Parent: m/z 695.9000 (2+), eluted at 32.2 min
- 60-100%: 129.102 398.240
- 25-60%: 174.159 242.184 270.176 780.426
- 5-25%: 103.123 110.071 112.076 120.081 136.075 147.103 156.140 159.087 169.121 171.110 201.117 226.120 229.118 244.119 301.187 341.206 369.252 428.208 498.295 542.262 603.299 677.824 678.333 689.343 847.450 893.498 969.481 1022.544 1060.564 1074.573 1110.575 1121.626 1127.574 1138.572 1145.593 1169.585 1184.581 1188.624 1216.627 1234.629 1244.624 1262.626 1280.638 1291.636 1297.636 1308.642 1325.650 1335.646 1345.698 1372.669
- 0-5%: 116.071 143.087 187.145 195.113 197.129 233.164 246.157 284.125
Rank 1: K[+27.9949]IVEIPGEVPPGK
Certainty: 0.90
Molecular formula: C64H107N15O19
Monoisotopic mass: 1389.7868 Da
Cleavages seen: 6 of 12
Measured neutral mass: 1389.785 Da
Annotation: y3 (301.187); y4 (398.240); y8 (780.426); y9 (893.498); y10 (1022.544); y11 (1121.626); b2 (270.176); b3 (369.252); b4 (498.295); a1 (129.102); a2 (242.184); int PP (195.113); int VP (197.129); int VE (229.118); int PGE (284.125)

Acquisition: Enzyme: trypsin.